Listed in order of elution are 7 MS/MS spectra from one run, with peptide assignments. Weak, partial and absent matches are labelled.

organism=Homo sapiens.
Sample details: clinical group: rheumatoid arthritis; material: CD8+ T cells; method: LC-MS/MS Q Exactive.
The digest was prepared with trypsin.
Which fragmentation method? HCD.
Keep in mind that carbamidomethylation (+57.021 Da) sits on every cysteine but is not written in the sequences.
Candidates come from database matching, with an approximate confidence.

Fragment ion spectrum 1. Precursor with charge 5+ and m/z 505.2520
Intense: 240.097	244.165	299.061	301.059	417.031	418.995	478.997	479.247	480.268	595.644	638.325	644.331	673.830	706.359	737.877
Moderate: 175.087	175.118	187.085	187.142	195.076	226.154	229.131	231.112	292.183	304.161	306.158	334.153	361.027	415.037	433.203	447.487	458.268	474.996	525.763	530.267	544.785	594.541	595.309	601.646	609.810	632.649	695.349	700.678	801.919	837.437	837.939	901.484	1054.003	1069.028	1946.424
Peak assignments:
* 175.118 = y1
* 304.161 = y2
* 433.203 = y3
* 480.268 = y7^2
* 544.785 = y8^2
* 673.830 = y10^2
* 737.877 = y11^2
* 801.919 = y12^2
* 837.437 = y13^2
* 901.484 = y14^2
* 644.331 = y15^3
* 706.359 = y16^3
* 240.097 = b2-H2O
* 837.939 = y13^2 13C
Best hit: EQFWEQAKKEEELRKEEER picked at isotope +1
Posterior probability: 90%
Alternative assignments: n/a

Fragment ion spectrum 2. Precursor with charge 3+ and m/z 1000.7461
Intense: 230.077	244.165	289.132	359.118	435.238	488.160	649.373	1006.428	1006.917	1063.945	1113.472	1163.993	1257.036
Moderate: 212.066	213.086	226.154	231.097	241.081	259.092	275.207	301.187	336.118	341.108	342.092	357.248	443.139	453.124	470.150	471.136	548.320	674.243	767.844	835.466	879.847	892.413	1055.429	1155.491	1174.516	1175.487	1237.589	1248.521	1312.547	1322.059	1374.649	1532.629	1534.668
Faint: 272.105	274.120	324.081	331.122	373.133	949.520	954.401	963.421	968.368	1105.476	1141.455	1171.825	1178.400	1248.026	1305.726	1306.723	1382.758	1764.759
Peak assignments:
* 275.207 = y2
* 435.238 = y3
* 548.320 = y4
* 649.373 = y5
* 835.466 = y7
* 949.520 = y8
* 1237.589 = y10
* 1374.649 = y11
* 1534.668 = y12
* 767.844 = y12^2
* 1764.759 = y14
* 1006.428 = y16^2
* 1063.945 = y17^2
* 1113.472 = y18^2
* 1163.993 = y19^2
* 1257.036 = y20^2
* 230.077 = b2
* 359.118 = b3
* 488.160 = b4
* 674.243 = b5
* 954.401 = y15-NH3^2
* 1055.429 = y17-NH3^2
* 1155.491 = y19-NH3^2
* 1248.026 = y20-H2O^2
* 1248.521 = y20-NH3^2
* 1312.547 = y21-H2O^2
* 212.066 = b2-H2O
* 341.108 = b3-H2O
* 342.092 = b3-NH3
* 470.150 = b4-H2O
* 471.136 = b4-NH3
* 331.122 = a3
* 213.086 = internal TE-H2O
* 231.097 = internal TE
* 241.081 = internal EE-H2O
* 259.092 = internal EE
* 274.120 = internal IC
* 289.132 = internal CK
Best hit: NN[Deamidated]EEWTVDSCTECHCQNSVTICKK
Posterior probability: 70%
Alternative assignments: N[Deamidated]NEEWTVDSCTECHCQNSVTICKK, 25%

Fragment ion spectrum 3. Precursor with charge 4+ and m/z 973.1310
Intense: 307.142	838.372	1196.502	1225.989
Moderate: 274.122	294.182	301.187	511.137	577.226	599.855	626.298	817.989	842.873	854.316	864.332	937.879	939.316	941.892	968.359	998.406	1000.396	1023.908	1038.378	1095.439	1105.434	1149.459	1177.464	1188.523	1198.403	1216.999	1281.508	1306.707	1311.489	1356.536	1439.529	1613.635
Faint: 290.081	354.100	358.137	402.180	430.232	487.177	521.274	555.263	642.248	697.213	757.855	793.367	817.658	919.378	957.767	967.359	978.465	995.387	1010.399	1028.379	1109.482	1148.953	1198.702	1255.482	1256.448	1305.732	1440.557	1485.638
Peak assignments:
* 294.182 = y2
* 555.263 = y4
* 626.298 = y5
* 838.372 = y7
* 998.406 = y8
* 1196.502 = y10
* 1356.536 = y11
* 937.879 = y15^2
* 995.387 = y16^2
* 1023.908 = y17^2
* 1105.434 = y18^2
* 1148.953 = y19^2
* 1177.464 = y20^2
* 1225.989 = y21^2
* 817.658 = y21^3
* 939.316 = b8
* 1038.378 = b9
* 1198.403 = b10
* 1311.489 = b11
* 1439.529 = b12
* 1216.999 = y21-H2O^2
* 1281.508 = y22-NH3^2
* 274.122 = internal CI
* 290.081 = internal CE
* 402.180 = internal CIQ
* 577.226 = internal PGSYGD
* 1149.459 = y19^2 13C
Best hit: GKCECGSCVCIQPGSYGDTCEKCPTCPDACTFK
Posterior probability: 99%
Alternative assignments: n/a

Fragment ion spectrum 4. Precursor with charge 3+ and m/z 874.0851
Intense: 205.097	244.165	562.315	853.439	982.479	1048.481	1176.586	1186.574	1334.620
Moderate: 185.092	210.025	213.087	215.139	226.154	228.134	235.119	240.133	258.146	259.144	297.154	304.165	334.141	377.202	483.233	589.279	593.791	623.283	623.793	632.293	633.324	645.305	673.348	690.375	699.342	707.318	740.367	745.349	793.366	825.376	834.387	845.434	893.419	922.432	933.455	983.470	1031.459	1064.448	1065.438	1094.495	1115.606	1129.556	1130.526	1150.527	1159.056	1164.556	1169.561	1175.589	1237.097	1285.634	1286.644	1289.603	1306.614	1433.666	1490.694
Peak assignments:
* 377.202 = y3
* 562.315 = y5
* 690.375 = y6
* 853.439 = y7
* 982.479 = y8
* 1129.556 = y9
* 1186.574 = y10
* 593.791 = y10^2
* 1285.634 = y11
* 893.419 = y16^2
* 205.097 = b2
* 304.165 = b3
* 834.387 = b7
* 933.455 = b8
* 1048.481 = b9
* 632.293 = b11^2
* 1334.620 = b12
* 1433.666 = b13
* 1490.694 = b14
* 1237.097 = b22^2
* 258.146 = y2-H2O
* 673.348 = y6-NH3
* 483.233 = y8-NH3^2
* 1169.561 = y10-NH3
* 1031.459 = b9-NH3
* 623.283 = b11-H2O^2
* 1306.614 = a12
* 228.134 = internal VQ
* 334.141 = internal GFE
* 1286.644 = y11 13C
Best hit: FGVQMDRVDQSAVGFEYQGKTEK picked at isotope +1
Posterior probability: 90%
Alternative assignments: n/a

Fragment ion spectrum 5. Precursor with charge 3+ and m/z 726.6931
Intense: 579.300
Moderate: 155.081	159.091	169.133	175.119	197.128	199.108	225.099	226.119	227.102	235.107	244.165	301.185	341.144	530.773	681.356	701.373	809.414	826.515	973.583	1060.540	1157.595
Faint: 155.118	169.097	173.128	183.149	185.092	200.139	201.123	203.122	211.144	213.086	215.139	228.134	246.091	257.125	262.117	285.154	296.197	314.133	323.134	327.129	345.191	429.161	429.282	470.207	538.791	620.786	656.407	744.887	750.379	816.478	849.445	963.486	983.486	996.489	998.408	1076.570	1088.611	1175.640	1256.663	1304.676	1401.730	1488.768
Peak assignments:
* 244.165 = y2
* 301.185 = y3
* 429.282 = y4
* 656.407 = y6
* 826.515 = y8
* 973.583 = y9
* 1088.611 = y10
* 1175.640 = y11
* 1304.676 = y12
* 1401.730 = y13
* 701.373 = y13^2
* 1488.768 = y14
* 744.887 = y14^2
* 155.081 = b2
* 226.119 = b3
* 470.207 = b5-NH3
* 285.154 = internal GIN
* 314.133 = internal SPE
* 429.161 = internal PESD
Best hit: GPAFNMASPESDFGINLKGPK picked at isotope +1
Posterior probability: 90%
Alternative assignments: n/a

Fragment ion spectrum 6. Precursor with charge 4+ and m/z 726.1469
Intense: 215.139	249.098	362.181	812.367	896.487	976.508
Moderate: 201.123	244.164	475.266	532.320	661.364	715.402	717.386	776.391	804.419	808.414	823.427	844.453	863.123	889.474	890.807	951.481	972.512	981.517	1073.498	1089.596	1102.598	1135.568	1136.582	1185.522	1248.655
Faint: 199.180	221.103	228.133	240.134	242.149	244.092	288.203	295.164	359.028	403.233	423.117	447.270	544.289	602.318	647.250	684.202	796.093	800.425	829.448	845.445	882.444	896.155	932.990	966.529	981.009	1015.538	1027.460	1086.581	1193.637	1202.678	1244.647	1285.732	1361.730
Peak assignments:
* 288.203 = y2
* 602.318 = y5
* 715.402 = y6
* 844.453 = y7
* 1086.581 = y9
* 1136.582 = y19^2
* 829.448 = y21^3
* 863.123 = y22^3
* 896.155 = y23^3
* 215.139 = b2
* 896.487 = y23^3 13C
Best hit: TIVTTLQDSIRKVTEENKELANELR picked at isotope +1
Posterior probability: 85%
Alternative assignments: n/a

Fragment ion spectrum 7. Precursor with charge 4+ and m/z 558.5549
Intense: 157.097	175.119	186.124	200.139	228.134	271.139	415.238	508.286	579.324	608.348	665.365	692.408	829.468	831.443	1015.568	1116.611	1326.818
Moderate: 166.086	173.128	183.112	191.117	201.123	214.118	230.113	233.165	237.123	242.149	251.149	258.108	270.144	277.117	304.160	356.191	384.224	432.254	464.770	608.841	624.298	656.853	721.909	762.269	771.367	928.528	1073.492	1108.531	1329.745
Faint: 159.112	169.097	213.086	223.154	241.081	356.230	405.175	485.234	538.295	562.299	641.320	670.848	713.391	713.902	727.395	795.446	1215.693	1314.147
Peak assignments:
* 175.119 = y1
* 304.160 = y2
* 432.254 = y3
* 579.324 = y4
* 692.408 = y5
* 829.468 = y6
* 415.238 = y6^2
* 928.528 = y7
* 464.770 = y7^2
* 1015.568 = y8
* 508.286 = y8^2
* 1116.611 = y9
* 1215.693 = y10
* 608.348 = y10^2
* 665.365 = y11^2
* 721.909 = y12^2
* 795.446 = y13^2
* 157.097 = b2
* 271.139 = b3
* 384.224 = b4
* 641.320 = b6
* 562.299 = y4-NH3
* 656.853 = y11-NH3^2
* 713.391 = y12-NH3^2
* 624.298 = b6-NH3
* 771.367 = b7-NH3
* 356.230 = a4
* 173.128 = internal VT-CO
* 183.112 = internal VT-H2O
* 186.124 = internal VN-CO
* 200.139 = internal NL-CO
* 201.123 = internal VT
* 214.118 = internal VN
* 223.154 = internal HL-CO
* 228.134 = internal NL
* 230.113 = internal QE-CO
* 242.149 = internal LQ
* 251.149 = internal HL
* 258.108 = internal QE
* 277.117 = internal EF
* 356.191 = internal NLQ
* 405.175 = internal QEF
* 485.234 = internal NLQE
Best hit: GVNLQEFLNVTSVHLFKER picked at isotope +1
Posterior probability: 90%
Alternative assignments: n/a